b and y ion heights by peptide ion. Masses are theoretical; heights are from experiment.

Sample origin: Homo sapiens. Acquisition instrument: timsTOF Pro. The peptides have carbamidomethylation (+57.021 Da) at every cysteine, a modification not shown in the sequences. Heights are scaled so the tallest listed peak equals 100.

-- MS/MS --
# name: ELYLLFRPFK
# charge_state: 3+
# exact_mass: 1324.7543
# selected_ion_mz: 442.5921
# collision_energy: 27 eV
      Mass     height      label
--------------------------------
   294.181        100       y(2)
   391.234         53       y(3)
   404.247         53   y(6)(2+)
   460.789         55   y(7)(2+)
   547.335         62       y(4)
   694.404         48       y(5)
   807.488         34       y(6)
   920.572         72       y(7)

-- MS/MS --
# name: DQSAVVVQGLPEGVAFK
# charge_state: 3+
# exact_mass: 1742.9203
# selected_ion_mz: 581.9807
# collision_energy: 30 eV
      Mass     height      label
--------------------------------
   294.181         26       y(2)
   331.125         20       b(3)
   365.218         13       y(3)
   374.205         32   y(7)(2+)
   402.162         17       b(4)
   464.287         22       y(4)
   501.230         18       b(5)
   521.308         27       y(5)
   600.299         37       b(6)
   622.356         25  y(12)(2+)
   650.351         31       y(6)
   699.367         27       b(7)
   747.404        100       y(7)
   860.488         15       y(8)
   884.447         28       b(9)
   917.509         30       y(9)
  1045.568         13      y(10)
  1144.636         19      y(11)

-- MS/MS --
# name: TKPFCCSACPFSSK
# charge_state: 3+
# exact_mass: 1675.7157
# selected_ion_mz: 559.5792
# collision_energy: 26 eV
      Mass     height      label
--------------------------------
   321.177         76       y(3)
   363.168         60   y(6)(2+)
   468.245         23       y(4)
   474.271         37       b(4)
   565.298         69       y(5)
   602.233         33  y(10)(2+)
   634.302         28       b(5)
   724.294         56  y(12)(2+)
   725.329        100       y(6)
   796.366         57       y(7)
   881.364         29       b(7)
   883.398         19       y(8)
   952.402         52       b(8)
  1043.428         23       y(9)
  1112.432         33       b(9)

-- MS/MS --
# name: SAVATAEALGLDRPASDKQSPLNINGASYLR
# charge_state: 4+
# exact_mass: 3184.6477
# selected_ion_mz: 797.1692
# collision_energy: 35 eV
      Mass     height      label
--------------------------------
   329.182         80       b(4)
   538.298        100       y(4)
   780.400         95       y(7)
   814.430         38       b(9)
   893.484         26       y(8)
   966.003         92  y(18)(2+)
  1186.620         43  y(22)(2+)
  1304.696         63      y(12)

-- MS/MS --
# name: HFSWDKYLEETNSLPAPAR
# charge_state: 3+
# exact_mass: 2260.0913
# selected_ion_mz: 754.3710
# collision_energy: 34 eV
      Mass     height      label
--------------------------------
   285.135         12       b(2)
   337.140         16   b(5)(2+)
   343.209         10       y(3)
   372.167          1       b(3)
   414.246         11       y(4)
   482.719         17   b(7)(2+)
   511.299        100       y(5)
   539.261          9   b(8)(2+)
   558.246         11       b(4)
   592.799         11  y(11)(2+)
   603.783         16   b(9)(2+)
   624.383         18       y(6)
   668.304         12  b(10)(2+)
   673.273         13       b(5)
   711.415         22       y(7)
   718.828         10  b(11)(2+)
   775.849          7  b(12)(2+)
   794.920         11  y(14)(2+)
   801.368          6       b(6)
   819.365         15  b(13)(2+)
   825.458         22       y(8)
   875.907         12  b(14)(2+)
   926.505         11       y(9)
   945.473         13  y(16)(2+)
   959.952         12  b(16)(2+)
   964.431         14       b(7)
   988.989          5  y(17)(2+)
  1055.548         10      y(10)
  1062.523         10  y(18)(2+)
  1077.515          4       b(8)
  1184.591          6      y(11)
  1206.558         10       b(9)
  1335.600          9      b(10)
  1460.738          6      y(13)

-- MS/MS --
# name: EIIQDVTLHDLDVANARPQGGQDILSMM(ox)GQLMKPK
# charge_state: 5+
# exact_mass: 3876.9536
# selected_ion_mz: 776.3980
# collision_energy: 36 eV
      Mass     height      label
--------------------------------
   243.134         41       b(2)
   372.261         56       y(3)
   401.236         67   y(7)(2+)
   503.301         46       y(4)
   525.285         16   b(9)(2+)
   540.274         99   y(9)(2+)
   599.304         85       b(5)
   616.385         35       y(5)
   640.332         36  y(11)(2+)
   698.372         41       b(6)
   744.444         29       y(6)
   754.388         31  y(13)(2+)
   801.465         52       y(7)
   874.447         24  b(16)(2+)
  1065.053        100  b(19)(2+)
  1166.573         24      y(10)
  1243.617         40  b(23)(2+)
  1279.657         59      y(11)
  1356.701         17  b(25)(2+)
  1562.806          6      b(14)

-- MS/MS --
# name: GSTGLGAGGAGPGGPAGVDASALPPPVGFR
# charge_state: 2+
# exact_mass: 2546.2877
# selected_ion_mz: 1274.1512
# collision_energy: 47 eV
      Mass     height      label
--------------------------------
   379.209         78       y(3)
   416.214         57       b(5)
   544.273         30       b(7)
   658.315         76       b(9)
   672.383         48       y(6)
   769.436         63       y(7)
   786.374          8      b(11)
   882.520         40       y(8)
   940.448         20      b(13)
   953.557        100       y(9)
  1111.626         28      y(11)
  1607.854         36      y(17)

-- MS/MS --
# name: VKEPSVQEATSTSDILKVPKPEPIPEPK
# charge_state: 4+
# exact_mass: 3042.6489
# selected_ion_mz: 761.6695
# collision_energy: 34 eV
      Mass     height      label
--------------------------------
   244.166         59       y(2)
   357.213         31       b(3)
   384.716         61   b(7)(2+)
   449.237         66   b(8)(2+)
   453.750         86   y(8)(2+)
   470.261        100       y(4)
   484.756         17   b(9)(2+)
   566.324         66  y(10)(2+)
   615.858         65  y(11)(2+)
   629.320         50  b(12)(2+)
   640.366         57       b(6)
   680.398         50       y(6)
   730.349         66  b(14)(2+)
   768.425         32       b(7)
   843.433         67  b(16)(2+)
   850.503         64  y(15)(2+)
   894.019         73  y(16)(2+)
   897.468         39       b(8)
   906.493         26       y(8)
   944.543         22  y(17)(2+)
   968.505         66       b(9)
   988.059         75  y(18)(2+)
  1038.583         44  y(19)(2+)
  1069.552         44      b(10)
  1131.641         62      y(10)
  1156.584         37      b(11)
  1202.652         65  y(22)(2+)
  1230.709         38      y(11)

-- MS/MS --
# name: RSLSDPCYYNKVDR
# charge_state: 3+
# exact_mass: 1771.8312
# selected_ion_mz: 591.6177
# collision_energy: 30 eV
      Mass     height      label
--------------------------------
   244.140         82       b(2)
   389.214         71       y(3)
   397.711         39   y(6)(2+)
   408.687         77   b(7)(2+)
   517.309         52       y(4)
   559.258        100   y(8)(2+)
   559.283         96       b(5)
   607.785         70   y(9)(2+)
   631.352        100       y(5)
   656.336         89       b(6)
   794.416         60       y(6)
   799.867         88  b(13)(2+)
   816.367         65       b(7)
   957.479         94       y(7)
   979.430         19       b(8)
  1117.510         41       y(8)
  1142.494         50       b(9)
  1214.562         50       y(9)

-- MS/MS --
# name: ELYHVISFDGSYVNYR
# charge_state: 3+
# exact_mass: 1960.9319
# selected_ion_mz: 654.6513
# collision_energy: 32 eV
      Mass     height      label
--------------------------------
   243.134          1       b(2)
   272.132          3   b(4)(2+)
   276.150          2   y(4)(2+)
   338.182          6       y(2)
   357.682          3   y(5)(2+)
   378.208          2   b(6)(2+)
   401.198          5   y(6)(2+)
   406.197          2       b(3)
   421.724          5   b(7)(2+)
   452.225         78       y(3)
   487.222          2   y(8)(2+)
   495.258          3   b(8)(2+)
   543.256         26       b(4)
   551.294        100       y(4)
   552.772          3   b(9)(2+)
   560.757          2   y(9)(2+)
   581.282          2  b(10)(2+)
   604.273          2  y(10)(2+)
   624.798          4  b(11)(2+)
   642.325         31       b(5)
   706.330          1  b(12)(2+)
   710.349          1  y(12)(2+)
   714.357         64       y(5)
   755.409         26       b(6)
   778.878          1  y(13)(2+)
   801.389         20       y(6)
   842.441         14       b(7)
   858.410         43       y(7)
   860.410          9  y(14)(2+)
   973.437         23       y(8)
   989.509          1       b(8)
  1104.536          4       b(9)
  1120.506          1       y(9)
  1161.557          3      b(10)
  1207.538          4      y(10)
  1248.589          5      b(11)
  1320.622          1      y(11)
  1411.653          1      b(12)
  1419.690          2      y(12)

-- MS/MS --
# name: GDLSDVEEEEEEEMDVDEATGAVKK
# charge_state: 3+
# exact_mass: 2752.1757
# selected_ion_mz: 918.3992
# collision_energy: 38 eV
      Mass     height      label
--------------------------------
   286.140         54       b(3)
   373.172         72       b(4)
   374.276         51       y(3)
   402.235         73   y(8)(2+)
   488.199         54       b(5)
   587.267         46       b(6)
   603.382         48       y(6)
   674.420         23       y(7)
   716.310         79       b(7)
   761.359         15  y(14)(2+)
   845.352         57       b(8)
   890.401         49  y(16)(2+)
   918.489         69       y(9)
   954.923         54  y(17)(2+)
  1019.444         65  y(18)(2+)
  1083.965         90  y(19)(2+)
  1103.438        100      b(10)
  1133.499         67  y(20)(2+)
  1191.013         46  y(21)(2+)
  1234.529         43  y(22)(2+)
  1263.625         46      y(12)
  1392.667         55      y(13)

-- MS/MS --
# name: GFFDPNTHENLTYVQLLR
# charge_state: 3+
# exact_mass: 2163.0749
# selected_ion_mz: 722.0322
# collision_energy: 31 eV
      Mass     height      label
--------------------------------
   401.287         52       y(3)
   467.193         58       b(4)
   529.346         84       y(4)
   580.244         46  b(10)(2+)
   628.414         45       y(5)
   678.288         56       b(6)
   791.477         82       y(6)
   800.926        100  y(13)(2+)
   849.452         74  y(14)(2+)
   892.525         39       y(7)
   906.966         50  y(15)(2+)
   916.395         60       b(8)
   980.500         52  y(16)(2+)
  1119.652         27       y(9)
  1248.695         16      y(10)
  1373.612         18      b(12)
  1385.754         55      y(11)